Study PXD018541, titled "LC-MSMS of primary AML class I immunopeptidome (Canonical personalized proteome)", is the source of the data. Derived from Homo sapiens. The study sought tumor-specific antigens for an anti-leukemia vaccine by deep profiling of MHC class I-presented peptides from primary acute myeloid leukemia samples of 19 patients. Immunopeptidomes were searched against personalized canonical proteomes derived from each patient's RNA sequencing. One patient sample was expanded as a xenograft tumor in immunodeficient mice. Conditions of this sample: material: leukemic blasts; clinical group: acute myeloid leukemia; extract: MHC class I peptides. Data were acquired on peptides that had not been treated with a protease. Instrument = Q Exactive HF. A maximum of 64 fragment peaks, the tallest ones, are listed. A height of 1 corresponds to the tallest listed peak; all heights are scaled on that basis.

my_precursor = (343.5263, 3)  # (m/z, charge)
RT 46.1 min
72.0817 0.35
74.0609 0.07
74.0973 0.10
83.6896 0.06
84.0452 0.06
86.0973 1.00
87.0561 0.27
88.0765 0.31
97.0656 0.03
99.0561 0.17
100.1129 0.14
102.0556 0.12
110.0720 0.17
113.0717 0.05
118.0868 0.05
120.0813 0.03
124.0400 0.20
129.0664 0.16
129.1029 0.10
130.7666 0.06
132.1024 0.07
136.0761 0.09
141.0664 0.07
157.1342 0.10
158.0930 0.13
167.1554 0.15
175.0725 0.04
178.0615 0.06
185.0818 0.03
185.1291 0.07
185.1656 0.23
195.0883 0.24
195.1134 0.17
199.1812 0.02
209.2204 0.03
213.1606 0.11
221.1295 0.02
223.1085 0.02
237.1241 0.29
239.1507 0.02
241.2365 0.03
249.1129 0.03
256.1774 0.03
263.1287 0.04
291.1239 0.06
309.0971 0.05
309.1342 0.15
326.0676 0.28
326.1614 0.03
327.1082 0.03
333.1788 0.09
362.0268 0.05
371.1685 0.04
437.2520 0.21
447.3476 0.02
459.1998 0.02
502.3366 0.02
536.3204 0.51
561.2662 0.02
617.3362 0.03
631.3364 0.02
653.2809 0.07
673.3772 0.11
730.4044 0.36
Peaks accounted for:
* 118.09 = y1 +V
* 437.25 = y3 +RY
* 536.32 = y4 +V
* 673.38 = y5 +H
* 730.40 = y6 +G
* 87.06 = a1
* 158.09 = a2
* 157.13 = internal-AL-28
* 185.13 = internal-AL
* 195.09 = internal-GH
* 256.18 = internal-VR
* 72.08 = imm(V)
* 86.10 = imm(L/I)
* 110.07 = imm(H)
* 136.08 = imm(Y)
Assignment: NALGHVRYV - 0.99
Modified residues: none | Molecular formula: C46H73N15O12 | Calculated monoisotopic mass: 1027.5563 Da | Precursor mass error: +0.7 ppm | Precursor neutral mass: 1027.557 Da | Residues the ladder does not order: N1-L3, R7-Y8